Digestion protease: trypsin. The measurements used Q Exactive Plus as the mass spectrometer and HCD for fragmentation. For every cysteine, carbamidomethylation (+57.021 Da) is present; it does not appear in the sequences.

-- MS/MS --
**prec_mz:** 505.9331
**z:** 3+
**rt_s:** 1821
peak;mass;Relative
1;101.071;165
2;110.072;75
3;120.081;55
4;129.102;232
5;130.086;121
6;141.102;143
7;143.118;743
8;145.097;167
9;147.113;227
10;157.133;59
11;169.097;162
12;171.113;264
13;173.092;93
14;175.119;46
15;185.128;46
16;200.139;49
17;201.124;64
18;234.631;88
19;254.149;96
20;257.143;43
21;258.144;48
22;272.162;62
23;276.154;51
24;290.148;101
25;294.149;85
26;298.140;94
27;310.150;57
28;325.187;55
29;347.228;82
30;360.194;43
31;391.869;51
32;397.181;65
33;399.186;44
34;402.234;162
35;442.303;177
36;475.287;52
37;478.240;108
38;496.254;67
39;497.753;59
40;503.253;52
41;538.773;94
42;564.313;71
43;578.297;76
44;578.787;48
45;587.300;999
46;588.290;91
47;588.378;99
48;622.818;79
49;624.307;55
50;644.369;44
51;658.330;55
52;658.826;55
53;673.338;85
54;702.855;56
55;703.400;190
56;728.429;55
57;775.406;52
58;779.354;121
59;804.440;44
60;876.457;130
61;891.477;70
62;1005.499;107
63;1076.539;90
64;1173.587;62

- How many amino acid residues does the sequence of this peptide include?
  It has 15 residues.

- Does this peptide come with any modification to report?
  None to report.

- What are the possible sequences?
  1. AVTAPAETMNKPSAK, probability 99%

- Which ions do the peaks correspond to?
  587.300 (y11++), 143.118 (a2), 171.113 (b2), 129.102 (y1-H2O), 147.113 (y1), 145.097 (internal TA-CO), 402.234 (y4), 169.097 (internal AP), 141.102 (internal AP-CO), 876.457 (y8), 130.086 (y1-NH3), 1005.499 (y9), 254.149 (b3-H2O), 298.140 (internal PAE), 538.773 (y10++), 173.092 (internal TA), 1076.539 (y10), 673.338 (y13++), 622.818 (y12++), 578.297 (y11-H2O++), 201.124 (y2-NH3), 1173.587 (y11), 272.162 (b3), 325.187 (b4-H2O), 775.406 (y7), 503.253 (y9++), 200.139 (y2-H2O), 578.787 (y11-NH3++), 644.369 (y6), 399.186 (internal PAET)

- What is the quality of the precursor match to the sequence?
  Error in ppm: +0.8 (calculated m/z 505.9327).

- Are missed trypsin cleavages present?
  No site was missed.